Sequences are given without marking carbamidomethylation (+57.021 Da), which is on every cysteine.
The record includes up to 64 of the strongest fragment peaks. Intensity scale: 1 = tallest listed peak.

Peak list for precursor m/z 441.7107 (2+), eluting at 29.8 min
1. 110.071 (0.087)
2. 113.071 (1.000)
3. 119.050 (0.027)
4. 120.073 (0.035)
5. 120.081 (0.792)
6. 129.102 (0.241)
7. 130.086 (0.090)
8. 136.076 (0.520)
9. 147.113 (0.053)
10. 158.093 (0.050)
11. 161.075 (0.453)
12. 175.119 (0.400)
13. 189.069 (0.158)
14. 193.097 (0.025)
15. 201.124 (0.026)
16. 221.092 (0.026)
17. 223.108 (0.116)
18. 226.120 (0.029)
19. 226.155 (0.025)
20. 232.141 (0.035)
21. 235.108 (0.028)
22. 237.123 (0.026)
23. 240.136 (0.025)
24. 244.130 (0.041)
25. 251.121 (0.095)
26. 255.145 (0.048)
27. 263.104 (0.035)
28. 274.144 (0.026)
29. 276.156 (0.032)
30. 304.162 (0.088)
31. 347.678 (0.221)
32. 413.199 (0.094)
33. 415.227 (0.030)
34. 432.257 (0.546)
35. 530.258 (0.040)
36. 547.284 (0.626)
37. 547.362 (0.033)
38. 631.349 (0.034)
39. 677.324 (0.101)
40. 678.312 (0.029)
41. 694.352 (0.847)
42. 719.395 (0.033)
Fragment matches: {"y1": 175.12, "y2": 304.16, "y3": 432.26, "y4": 547.28, "y4^2": 274.14, "y5": 694.35, "y5^2": 347.68, "y6^2": 413.20, "b2": 189.07, "y1-17": 158.09, "y3-17": 415.23, "y4-17": 530.26, "y5-17": 677.32, "a2": 161.08, "internal FD-28": 235.11, "internal DK": 244.13, "internal FD": 263.10, "Imm-F": 120.08}
Likeliest peptide: GMFDKER
Reliability: very strong
Calculated mass: 881.4065 Da
Share of listed intensity explained: 63%
From protein: Formate dehydrogenase, mitochondrial (fdh, Q5NE18)
Position in protein: 266-272
Taxon: Solanum lycopersicum
Precursor neutral mass: 881.407 Da
Order not fixed by the main ion series: none

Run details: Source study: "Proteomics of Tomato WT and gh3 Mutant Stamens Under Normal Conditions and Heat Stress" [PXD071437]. Source organism: Solanum lycopersicum. Sample conditions: strain: Micro-Tom; material: stamens from 10 mm floral buds. Digestion was done with trypsin. Data were collected on Q Exactive.